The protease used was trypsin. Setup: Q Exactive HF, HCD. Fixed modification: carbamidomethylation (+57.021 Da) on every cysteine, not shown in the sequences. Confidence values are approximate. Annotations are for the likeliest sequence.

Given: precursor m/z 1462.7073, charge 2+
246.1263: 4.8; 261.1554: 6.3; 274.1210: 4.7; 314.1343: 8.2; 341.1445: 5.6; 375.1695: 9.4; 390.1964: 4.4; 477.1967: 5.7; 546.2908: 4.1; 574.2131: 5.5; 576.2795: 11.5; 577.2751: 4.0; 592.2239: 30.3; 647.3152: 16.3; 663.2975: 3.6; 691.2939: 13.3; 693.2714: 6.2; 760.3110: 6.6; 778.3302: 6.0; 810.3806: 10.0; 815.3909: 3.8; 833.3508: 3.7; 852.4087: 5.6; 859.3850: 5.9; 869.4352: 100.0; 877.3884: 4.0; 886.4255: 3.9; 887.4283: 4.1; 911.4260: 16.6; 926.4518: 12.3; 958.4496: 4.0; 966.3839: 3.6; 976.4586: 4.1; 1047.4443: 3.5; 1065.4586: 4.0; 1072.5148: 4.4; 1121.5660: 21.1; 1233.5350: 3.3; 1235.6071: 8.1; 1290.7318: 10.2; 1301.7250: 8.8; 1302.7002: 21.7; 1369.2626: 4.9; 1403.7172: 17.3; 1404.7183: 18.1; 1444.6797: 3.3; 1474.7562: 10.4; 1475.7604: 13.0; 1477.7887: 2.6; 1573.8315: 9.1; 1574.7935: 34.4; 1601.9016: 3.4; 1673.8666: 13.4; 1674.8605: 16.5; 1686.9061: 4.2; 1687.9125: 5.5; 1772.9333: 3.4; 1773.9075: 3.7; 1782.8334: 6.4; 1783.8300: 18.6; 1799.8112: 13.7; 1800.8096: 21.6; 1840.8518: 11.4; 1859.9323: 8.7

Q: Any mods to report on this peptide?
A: Nope.

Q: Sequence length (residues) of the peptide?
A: 26 amino acid residues.

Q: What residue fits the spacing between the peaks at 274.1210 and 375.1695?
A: The spacing of 101.0485 matches threonine (T), whose residue mass is 101.0477.

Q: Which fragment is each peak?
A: y3 +GGK (261.16) | y4 +E (390.20) | y5 +W (576.28) | y6 +A (647.32) | y7 +Y (810.38) | y8 +T (911.43) | y10 +PI (1121.57) | y11 +N (1235.61) | y14 +LPE (1574.79) | y15 +V (1673.87) | y16 +V (1772.93) | y17 +S (1859.93) | b2 +CL (274.12) | b3 +T (375.17) | b8 (966.38) | b9 +V (1065.46) | y13-NH3 (1444.68) | b7-H2O (833.35) | b9-H2O (1047.44) | b11-H2O (1233.54) | a2 (246.13) | internal PTD (314.13) | internal PEN (341.14) | internal PTDY (477.20) | internal PITYA (546.29) | internal PTDYD (592.22) | internal PTDYDV (691.29) | y15 13C (1674.86)

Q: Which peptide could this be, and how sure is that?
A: CLTPTDYDVSVVLPENPITYAWEGGK [99%]

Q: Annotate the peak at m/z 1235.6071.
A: The peak at m/z 1235.6071 is assigned to y11, which represents the last 11 residues (NPITYAWEGGK), charge 1+.

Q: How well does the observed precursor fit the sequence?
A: The m/z calculates to 1462.7048, so the error is +1.7 ppm.

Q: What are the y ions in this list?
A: y3, y4, y5, y6, y7, y8, y10, y11, y14, y15, y16 and y17.